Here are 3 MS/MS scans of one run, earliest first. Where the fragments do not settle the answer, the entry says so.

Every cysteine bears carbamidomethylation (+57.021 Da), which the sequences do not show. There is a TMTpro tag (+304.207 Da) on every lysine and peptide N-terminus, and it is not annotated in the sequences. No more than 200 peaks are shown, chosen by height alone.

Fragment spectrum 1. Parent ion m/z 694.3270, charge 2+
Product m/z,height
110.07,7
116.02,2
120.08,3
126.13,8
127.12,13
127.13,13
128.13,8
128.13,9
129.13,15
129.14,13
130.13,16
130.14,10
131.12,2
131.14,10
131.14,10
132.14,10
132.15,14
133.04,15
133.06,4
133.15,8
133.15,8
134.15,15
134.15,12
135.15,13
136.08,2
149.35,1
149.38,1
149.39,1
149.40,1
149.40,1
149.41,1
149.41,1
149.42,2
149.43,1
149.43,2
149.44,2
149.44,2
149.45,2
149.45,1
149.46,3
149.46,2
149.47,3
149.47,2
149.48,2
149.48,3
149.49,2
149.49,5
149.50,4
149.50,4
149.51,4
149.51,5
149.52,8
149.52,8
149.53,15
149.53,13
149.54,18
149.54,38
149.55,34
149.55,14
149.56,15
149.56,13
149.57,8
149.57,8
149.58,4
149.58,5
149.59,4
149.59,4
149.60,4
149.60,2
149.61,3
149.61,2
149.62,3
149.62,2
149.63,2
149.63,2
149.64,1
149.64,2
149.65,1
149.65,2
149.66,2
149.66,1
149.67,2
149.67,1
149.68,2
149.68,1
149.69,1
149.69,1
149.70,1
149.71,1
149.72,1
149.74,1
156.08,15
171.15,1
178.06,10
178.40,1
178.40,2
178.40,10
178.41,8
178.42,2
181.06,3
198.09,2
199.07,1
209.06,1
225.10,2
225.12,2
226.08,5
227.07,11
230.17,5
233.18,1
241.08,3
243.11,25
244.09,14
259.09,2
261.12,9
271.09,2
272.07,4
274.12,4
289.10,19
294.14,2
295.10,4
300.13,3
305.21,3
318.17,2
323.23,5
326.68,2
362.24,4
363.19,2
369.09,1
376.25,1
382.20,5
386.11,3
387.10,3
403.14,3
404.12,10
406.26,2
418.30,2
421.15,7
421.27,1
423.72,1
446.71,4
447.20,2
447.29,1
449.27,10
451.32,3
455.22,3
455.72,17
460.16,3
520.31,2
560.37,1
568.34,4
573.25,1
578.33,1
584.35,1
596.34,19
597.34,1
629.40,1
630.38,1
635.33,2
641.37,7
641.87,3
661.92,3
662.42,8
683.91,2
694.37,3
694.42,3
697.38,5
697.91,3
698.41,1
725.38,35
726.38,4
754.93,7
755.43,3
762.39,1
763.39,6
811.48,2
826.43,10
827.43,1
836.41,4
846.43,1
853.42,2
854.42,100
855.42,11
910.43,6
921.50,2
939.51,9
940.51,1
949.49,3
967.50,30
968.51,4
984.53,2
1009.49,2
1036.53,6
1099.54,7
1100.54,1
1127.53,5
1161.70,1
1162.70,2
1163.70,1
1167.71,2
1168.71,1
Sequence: GSFEELCQN - 99%
Fragment annotation:
ion	m/z
immonium F	120.08
reporter	126.13
reporter	127.12
reporter	127.13
reporter	128.13
reporter	128.13
reporter	129.13
reporter	129.14
reporter	130.13
reporter	130.14
reporter	131.14
reporter	131.14
reporter	132.14
reporter	132.15
immonium C(cam)	133.04
reporter	133.15
reporter	133.15
reporter	134.15
reporter	134.15
reporter	135.15
y2-H2O	243.11
y2-NH3	244.09
y2	261.12
tag ion	305.21
b1	362.24
y3-H2O	403.14
y3-NH3	404.12
y3	421.15
a2	421.27
b2	449.27
a3	568.34
b3-H2O	578.33
b3	596.34
b3 isotope	597.34
a4	697.38
b4	725.38
b4 isotope	726.38
a5	826.43
a5 isotope	827.43
b5-H2O	836.41
b5	854.42
b5 isotope	855.42
a6	939.51
a6 isotope	940.51
b6-H2O	949.49
b6	967.50
b6 isotope	968.51
a7	1099.54
a7 isotope	1100.54
b7	1127.53

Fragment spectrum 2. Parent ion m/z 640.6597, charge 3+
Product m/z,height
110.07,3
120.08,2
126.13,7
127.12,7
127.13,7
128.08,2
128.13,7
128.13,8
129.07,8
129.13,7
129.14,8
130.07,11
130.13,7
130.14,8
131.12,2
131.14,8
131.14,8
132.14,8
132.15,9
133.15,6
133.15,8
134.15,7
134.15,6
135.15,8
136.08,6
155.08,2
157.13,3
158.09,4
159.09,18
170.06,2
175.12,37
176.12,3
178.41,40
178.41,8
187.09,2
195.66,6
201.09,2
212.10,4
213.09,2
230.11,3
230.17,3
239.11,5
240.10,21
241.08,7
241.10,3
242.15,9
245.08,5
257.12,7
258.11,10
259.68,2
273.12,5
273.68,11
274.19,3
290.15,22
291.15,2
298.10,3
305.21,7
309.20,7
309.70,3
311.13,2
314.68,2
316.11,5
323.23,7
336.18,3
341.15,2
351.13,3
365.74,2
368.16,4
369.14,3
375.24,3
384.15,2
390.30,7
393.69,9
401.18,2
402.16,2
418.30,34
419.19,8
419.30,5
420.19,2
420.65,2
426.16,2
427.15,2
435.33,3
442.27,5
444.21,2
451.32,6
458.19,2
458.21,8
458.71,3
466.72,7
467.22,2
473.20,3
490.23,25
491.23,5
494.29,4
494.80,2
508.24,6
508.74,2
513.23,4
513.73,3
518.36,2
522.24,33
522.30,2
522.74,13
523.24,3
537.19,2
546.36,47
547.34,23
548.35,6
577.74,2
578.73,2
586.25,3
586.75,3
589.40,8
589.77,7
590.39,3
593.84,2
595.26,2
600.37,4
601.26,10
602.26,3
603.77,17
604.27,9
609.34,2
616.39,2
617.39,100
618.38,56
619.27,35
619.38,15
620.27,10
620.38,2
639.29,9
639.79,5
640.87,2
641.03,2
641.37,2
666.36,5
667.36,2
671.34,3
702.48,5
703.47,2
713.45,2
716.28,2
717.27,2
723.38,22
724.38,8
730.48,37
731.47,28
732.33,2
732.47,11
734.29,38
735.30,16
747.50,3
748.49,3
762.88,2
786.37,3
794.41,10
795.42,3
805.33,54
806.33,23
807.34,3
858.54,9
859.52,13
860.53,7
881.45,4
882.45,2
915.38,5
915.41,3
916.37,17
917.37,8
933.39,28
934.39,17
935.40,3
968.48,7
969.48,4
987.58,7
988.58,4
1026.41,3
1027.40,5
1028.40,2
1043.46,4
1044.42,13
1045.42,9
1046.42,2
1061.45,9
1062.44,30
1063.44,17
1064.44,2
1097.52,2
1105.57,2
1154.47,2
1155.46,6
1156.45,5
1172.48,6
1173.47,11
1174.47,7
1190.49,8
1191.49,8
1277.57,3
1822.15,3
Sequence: IQALQQ(+0.98)QADEAEDR - 60%; else IQALQ(+0.98)QQADEAEDR - 40%
Too few site-determining ions to place the modification firmly.
Fragment annotation for the leading candidate:
ion	m/z
reporter	126.13
reporter	127.12
reporter	127.13
reporter	128.13
reporter	128.13
reporter	129.13
reporter	129.14
reporter	130.13
reporter	130.14
reporter	131.14
reporter	131.14
reporter	132.14
reporter	132.15
reporter	133.15
reporter	133.15
reporter	134.15
reporter	134.15
reporter	135.15
y1-NH3	158.09
y1	175.12
y1 isotope	176.12
internal-EA	201.09
internal-QQ(+0.98)-CO	230.11
internal-LQ	242.15
internal-DE	245.08
internal-QQ(+0.98)	258.11
y2-NH3	273.12
y2	290.15
y2 isotope	291.15
internal-ADE-H2O	298.10
tag ion	305.21
internal-ADE	316.11
a1	390.30
y3-H2O	401.18
y3-NH3	402.16
b1	418.30
y3	419.19
b1 isotope	419.30
y3 isotope	420.19
y8-H2O 2+	458.19
y4-NH3	473.20
y4	490.23
y4 isotope	491.23
a2	518.36
b2	546.36
y10-H2O 2+	586.75
a3	589.40
b3-NH3	600.37
y5-H2O	601.26
y5-H2O isotope	602.26
b3	617.39
y5	619.27
y5 isotope	620.27
a4	702.48
b4-NH3	713.45
y6-H2O	716.28
y6-NH3	717.27
b4	730.48
y6	734.29
y6 isotope	735.30
y7	805.33
y7 isotope	806.33
y7 2nd isotope	807.34
b5	858.54
y8-H2O	915.38
y8-NH3	916.37
y8-NH3 isotope	917.37
y8	933.39
y8 isotope	934.39
y8 2nd isotope	935.40
b6	987.58
b6 isotope	988.58
y9-H2O	1044.42
y9-H2O isotope	1045.42
y9-H2O 2nd isotope	1046.42
y9	1062.44
y9 isotope	1063.44
y9 2nd isotope	1064.44
y10-H2O	1172.48
y10-NH3	1173.47
y10-NH3 isotope	1174.47
y10	1190.49
y10 isotope	1191.49

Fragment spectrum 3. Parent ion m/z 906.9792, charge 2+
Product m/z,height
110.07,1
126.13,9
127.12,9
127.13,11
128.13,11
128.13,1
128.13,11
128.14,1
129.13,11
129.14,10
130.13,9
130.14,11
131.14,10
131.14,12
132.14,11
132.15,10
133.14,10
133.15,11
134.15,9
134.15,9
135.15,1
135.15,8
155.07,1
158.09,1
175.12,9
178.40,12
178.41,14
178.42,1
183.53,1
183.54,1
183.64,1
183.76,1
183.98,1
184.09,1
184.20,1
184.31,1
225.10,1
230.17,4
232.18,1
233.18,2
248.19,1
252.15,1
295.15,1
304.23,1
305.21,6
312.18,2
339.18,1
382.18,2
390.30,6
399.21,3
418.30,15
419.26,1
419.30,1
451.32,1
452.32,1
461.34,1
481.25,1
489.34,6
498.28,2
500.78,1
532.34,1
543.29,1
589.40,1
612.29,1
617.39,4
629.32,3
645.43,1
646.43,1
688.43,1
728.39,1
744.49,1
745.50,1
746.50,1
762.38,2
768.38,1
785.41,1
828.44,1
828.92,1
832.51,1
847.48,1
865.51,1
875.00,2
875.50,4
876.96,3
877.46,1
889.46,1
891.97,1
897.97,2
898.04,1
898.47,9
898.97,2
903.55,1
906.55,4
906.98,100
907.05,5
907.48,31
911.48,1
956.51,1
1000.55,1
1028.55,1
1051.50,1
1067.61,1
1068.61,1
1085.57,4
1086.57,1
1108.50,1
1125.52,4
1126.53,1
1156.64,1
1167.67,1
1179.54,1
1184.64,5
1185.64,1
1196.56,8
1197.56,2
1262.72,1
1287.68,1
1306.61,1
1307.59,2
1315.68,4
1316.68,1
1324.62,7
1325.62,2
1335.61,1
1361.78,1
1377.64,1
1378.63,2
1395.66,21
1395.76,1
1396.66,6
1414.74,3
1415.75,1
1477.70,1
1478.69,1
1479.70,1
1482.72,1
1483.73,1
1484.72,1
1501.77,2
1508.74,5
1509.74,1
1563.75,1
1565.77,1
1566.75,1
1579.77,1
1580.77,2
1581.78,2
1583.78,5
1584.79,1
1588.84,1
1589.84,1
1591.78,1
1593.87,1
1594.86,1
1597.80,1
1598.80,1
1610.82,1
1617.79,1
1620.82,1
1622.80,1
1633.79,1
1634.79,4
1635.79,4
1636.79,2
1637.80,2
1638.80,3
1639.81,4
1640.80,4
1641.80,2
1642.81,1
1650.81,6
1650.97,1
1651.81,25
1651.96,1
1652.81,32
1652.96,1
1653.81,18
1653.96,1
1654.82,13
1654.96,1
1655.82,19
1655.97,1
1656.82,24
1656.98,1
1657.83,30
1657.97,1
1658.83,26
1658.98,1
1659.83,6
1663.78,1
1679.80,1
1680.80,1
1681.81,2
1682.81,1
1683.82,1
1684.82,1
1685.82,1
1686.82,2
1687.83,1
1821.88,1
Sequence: LAQAN(-17.03)GWGVMVSHR - 70%
Fragment annotation:
ion	m/z
immonium H	110.07
reporter	126.13
reporter	127.12
reporter	127.13
reporter	128.13
reporter	128.13
reporter	128.13
reporter	128.14
reporter	129.13
reporter	129.14
reporter	130.13
reporter	130.14
reporter	131.14
reporter	131.14
reporter	132.14
reporter	132.15
reporter	133.14
reporter	133.15
reporter	134.15
reporter	134.15
reporter	135.15
reporter	135.15
y1-NH3	158.09
y1	175.12
y2-NH3	295.15
tag ion	305.21
y2	312.18
y3-NH3	382.18
a1	390.30
y3	399.21
b1	418.30
b1 isotope	419.30
a2	461.34
y4-NH3	481.25
b2	489.34
y4	498.28
a3	589.40
y5-NH3	612.29
b3	617.39
y5	629.32
b4	688.43
y6	728.39
y7-NH3	768.38
y7	785.41
parent-H2O 2+	897.97
parent-NH3 2+	898.47
parent-NH3 2+ isotope	898.97
parent 2+	906.98
parent 2+ isotope	907.48
a7	1000.55
b7	1028.55
b8	1085.57
b8 isotope	1086.57
y10-NH3	1108.50
y10	1125.52
y10 isotope	1126.53
a9	1156.64
y11-NH3	1179.54
b9	1184.64
b9 isotope	1185.64
y11	1196.56
y11 isotope	1197.56
a10	1287.68
y12-H2O	1306.61
y12-NH3	1307.59
b10	1315.68
b10 isotope	1316.68
y12	1324.62
y12 isotope	1325.62
y13-H2O	1377.64
y13-NH3	1378.63
y13	1395.66
y13 isotope	1396.66
b11	1414.74
b11 isotope	1415.75
b12	1501.77
b13-H2O	1620.82

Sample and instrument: The origin of the sample is Homo sapiens. Enzyme: trypsin. The measurements used Orbitrap Fusion Lumos as the mass spectrometer and HCD for fragmentation.